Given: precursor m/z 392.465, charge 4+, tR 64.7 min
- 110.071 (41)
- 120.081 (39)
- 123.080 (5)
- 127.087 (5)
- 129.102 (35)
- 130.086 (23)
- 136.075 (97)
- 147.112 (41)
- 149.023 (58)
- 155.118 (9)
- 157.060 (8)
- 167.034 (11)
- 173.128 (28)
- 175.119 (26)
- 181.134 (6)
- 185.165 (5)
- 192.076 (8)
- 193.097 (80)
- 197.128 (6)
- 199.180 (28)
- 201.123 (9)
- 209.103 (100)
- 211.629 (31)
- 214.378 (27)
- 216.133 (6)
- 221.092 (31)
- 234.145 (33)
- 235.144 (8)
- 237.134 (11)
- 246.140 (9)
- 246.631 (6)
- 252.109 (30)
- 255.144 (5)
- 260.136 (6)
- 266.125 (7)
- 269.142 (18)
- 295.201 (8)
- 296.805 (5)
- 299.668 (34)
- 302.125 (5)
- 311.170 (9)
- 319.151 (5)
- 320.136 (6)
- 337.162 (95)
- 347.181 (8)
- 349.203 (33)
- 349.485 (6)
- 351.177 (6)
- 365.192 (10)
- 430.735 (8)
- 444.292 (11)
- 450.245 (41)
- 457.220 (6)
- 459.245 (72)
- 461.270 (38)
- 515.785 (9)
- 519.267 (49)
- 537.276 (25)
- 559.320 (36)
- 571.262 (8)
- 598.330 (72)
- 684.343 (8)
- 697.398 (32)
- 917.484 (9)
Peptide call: AHQLSLGYVHNLSK (prob. 65%); AHQISLGYVHNLSK (prob. 30%)
The I/L forms fit the peaks equally well.
Identified fragments for the first candidate:
- 110.071 (41) [immonium H]
- 120.081 (39) [n/a]
- 123.080 (5) [n/a]
- 127.087 (5) [n/a]
- 129.102 (35) [y1-H2O]
- 130.086 (23) [y1-NH3]
- 136.075 (97) [immonium Y]
- 147.112 (41) [y1]
- 149.023 (58) [n/a]
- 155.118 (9) [n/a]
- 157.060 (8) [n/a]
- 167.034 (11) [n/a]
- 173.128 (28) [int(LS-CO)]
- 175.119 (26) [n/a]
- 181.134 (6) [n/a]
- 185.165 (5) [n/a]
- 192.076 (8) [n/a]
- 193.097 (80) [int(GY-CO)]
- 197.128 (6) [n/a]
- 199.180 (28) [n/a]
- 201.123 (9) [int(LS)]
- 209.103 (100) [b2]
- 211.629 (31) [n/a]
- 214.378 (27) [n/a]
- 216.133 (6) [y2-H2O]
- 221.092 (31) [int(GY)]
- 234.145 (33) [y2]
- 235.144 (8) [n/a]
- 237.134 (11) [int(VH)]
- 246.140 (9) [n/a]
- 246.631 (6) [n/a]
- 252.109 (30) [int(HN)]
- 255.144 (5) [n/a]
- 260.136 (6) [b5-H2O²⁺]
- 266.125 (7) [int(HQ)]
- 269.142 (18) [b5²⁺]
- 295.201 (8) [n/a]
- 296.805 (5) [n/a]
- 299.668 (34) [y5²⁺]
- 302.125 (5) [n/a]
- 311.170 (9) [n/a]
- 319.151 (5) [b3-H2O]
- 320.136 (6) [b3-NH3]
- 337.162 (95) [b3]
- 347.181 (8) [n/a]
- 349.203 (33) [y6²⁺]
- 349.485 (6) [n/a]
- 351.177 (6) [int(VHN)]
- 365.192 (10) [int(HNL)]
- 430.735 (8) [y7²⁺]
- 444.292 (11) [n/a]
- 450.245 (41) [b4]
- 457.220 (6) [int(GYVH)]
- 459.245 (72) [y8²⁺]
- 461.270 (38) [y4]
- 515.785 (9) [y9²⁺]
- 519.267 (49) [b5-H2O]
- 537.276 (25) [b5]
- 559.320 (36) [n/a]
- 571.262 (8) [n/a]
- 598.330 (72) [y5]
- 684.343 (8) [n/a]
- 697.398 (32) [y6]
- 917.484 (9) [y8]

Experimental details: Proteolysis was carried out with trypsin. The instrument used was Q Exactive HF.